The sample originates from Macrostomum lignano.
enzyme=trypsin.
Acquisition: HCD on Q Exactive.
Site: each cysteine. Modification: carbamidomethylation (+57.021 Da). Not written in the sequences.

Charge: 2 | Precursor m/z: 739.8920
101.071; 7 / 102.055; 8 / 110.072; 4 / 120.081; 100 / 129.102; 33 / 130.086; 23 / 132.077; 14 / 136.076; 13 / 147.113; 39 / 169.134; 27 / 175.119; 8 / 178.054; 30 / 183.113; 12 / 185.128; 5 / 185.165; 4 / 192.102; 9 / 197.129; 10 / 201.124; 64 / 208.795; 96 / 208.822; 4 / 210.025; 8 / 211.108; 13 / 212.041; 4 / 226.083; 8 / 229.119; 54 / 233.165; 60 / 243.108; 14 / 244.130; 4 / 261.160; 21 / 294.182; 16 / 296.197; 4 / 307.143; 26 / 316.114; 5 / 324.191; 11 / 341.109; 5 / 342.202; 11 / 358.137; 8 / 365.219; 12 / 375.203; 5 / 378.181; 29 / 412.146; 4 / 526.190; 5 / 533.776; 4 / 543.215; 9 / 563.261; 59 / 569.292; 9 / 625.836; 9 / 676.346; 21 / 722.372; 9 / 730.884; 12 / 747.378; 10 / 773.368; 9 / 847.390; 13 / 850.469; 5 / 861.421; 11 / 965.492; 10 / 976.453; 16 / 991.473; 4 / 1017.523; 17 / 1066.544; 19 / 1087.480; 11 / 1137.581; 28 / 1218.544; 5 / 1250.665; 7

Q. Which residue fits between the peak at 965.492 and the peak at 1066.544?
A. Here the gap is 101.052, a match for threonine (T) with its residue mass of 101.048.

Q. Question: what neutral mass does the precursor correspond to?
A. Mass (neutral) 1477.769 Da, computed as (m/z − 1.00728) × 2.

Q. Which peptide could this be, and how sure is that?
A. EVIATDKEEVAFK
Probability correct: 0.99

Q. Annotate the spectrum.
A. 102.06 (a1) | 120.08 (F immonium) | 129.10 (y1-18) | 130.09 (y1-17) | 147.11 (y1) | 185.13 (int(IA)) | 201.12 (a2) | 211.11 (b2-18) | 229.12 (b2) | 244.13 (int(DK)) | 294.18 (y2) | 324.19 (b3-18) | 342.20 (b3) | 365.22 (y3) | 533.78 (y9(2+)) | 569.29 (y10(2+)) | 625.84 (y11(2+)) | 722.37 (y6) | 730.88 (p-18(2+)) | 850.47 (y7) | 965.49 (y8) | 1066.54 (y9) | 1137.58 (y10) | 1250.67 (y11)
Looks chimeric with: FLNQDNAIGQACK (2+, m/z 739.86): 261.16 (b2) | 307.14 (y2) | 375.20 (b3) | 378.18 (y3) | 563.26 (y5) | 676.35 (y6) | 747.38 (y7) | 861.42 (y8) | 976.45 (y9)